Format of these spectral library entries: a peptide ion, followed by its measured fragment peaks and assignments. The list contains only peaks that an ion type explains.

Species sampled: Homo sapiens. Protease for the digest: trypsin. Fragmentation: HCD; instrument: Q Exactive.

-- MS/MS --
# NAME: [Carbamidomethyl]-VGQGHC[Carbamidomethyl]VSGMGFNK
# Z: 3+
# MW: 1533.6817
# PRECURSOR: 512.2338
# mass/charge, intensity, label
130.086, 182, y1-17
133.043, 88, imm. C(cam)
147.112, 253, y1
167.092, 74, internal-GH-28
186.087, 64, internal-GQ
186.124, 248, a2
195.087, 254, internal-GH
205.097, 63, internal-GF
214.118, 325, b2
243.145, 74, y2-18
244.128, 231, y2-17
261.155, 593, y2
323.146, 59, internal-QGH
333.122, 63, internal-SGMG
348.647, 277, b6^2
355.120, 210, internal-GHC[Carbamidomethyl]
380.169, 249, internal-GQGH
408.224, 82, y3
465.245, 657, y4
536.255, 68, b5
568.752, 348, y10^2
596.288, 185, y5
597.265, 429, y11^2
652.283, 77, y12-18^2
652.783, 215, y12-17^2
653.305, 594, y6
681.294, 227, y13-17^2
689.801, 886, y13^2
740.339, 999, y7
839.413, 384, y8
999.437, 564, y9
1193.521, 71, y11
Match confidence: 85%

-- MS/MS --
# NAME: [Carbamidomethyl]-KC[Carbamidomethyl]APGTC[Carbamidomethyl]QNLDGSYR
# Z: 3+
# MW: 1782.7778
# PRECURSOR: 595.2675
# mass/charge, intensity, label
133.043, 314, imm. C(cam)
136.075, 41, imm. Y
155.082, 51, internal-PG
175.119, 185, y1
186.124, 84, b1
204.080, 39, internal-C[Carbamidomethyl]A-28
232.076, 61, internal-C[Carbamidomethyl]A
256.129, 50, internal-PGT
289.097, 78, internal-C[Carbamidomethyl]Q
321.156, 42, y2-17
327.656, 51, b6-18^2
329.128, 49, b2-17
336.663, 72, b6^2
338.181, 38, y2
346.156, 50, b2
416.679, 60, b7^2
417.193, 382, b3
482.235, 999, y4
571.267, 200, b5
579.254, 45, y5-18
597.262, 915, y5
654.302, 140, b6-18
672.317, 208, b6
684.313, 60, y12^2
710.343, 365, y6
807.370, 157, y7-17
824.389, 415, y7
935.428, 217, y8-17
952.445, 213, y8
1095.433, 45, y9-17
Match confidence: 85%
Other contenders: K[Carbamidomethyl]C[Carbamidomethyl]APGTC[Carbamidomethyl]QNLDGSYR, 5%